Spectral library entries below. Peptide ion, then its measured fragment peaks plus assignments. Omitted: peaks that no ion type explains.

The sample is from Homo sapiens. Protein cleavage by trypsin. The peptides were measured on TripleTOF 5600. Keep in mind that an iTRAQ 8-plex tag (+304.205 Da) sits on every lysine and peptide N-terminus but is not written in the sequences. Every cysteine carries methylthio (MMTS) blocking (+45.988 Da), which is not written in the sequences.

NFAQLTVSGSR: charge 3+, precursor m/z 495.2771
m/z 158.0933; height 298; ann y1-17
m/z 160.0900; height 98; ann y3(2+)
m/z 175.1189; height 305; ann y1
m/z 302.1475; height 98; ann y3-17
m/z 319.1765; height 186; ann y3
m/z 406.2086; height 271; ann y4
m/z 419.2534; height 1000; ann b1
m/z 505.2829; height 163; ann y5
m/z 538.3354; height 240; ann a2
m/z 566.3337; height 492; ann b2
m/z 606.3251; height 282; ann y6
m/z 637.3626; height 271; ann b3
m/z 719.4064; height 196; ann y7
m/z 765.4186; height 174; ann b4
m/z 847.4545; height 88; ann y8
Confidence: very high, 99%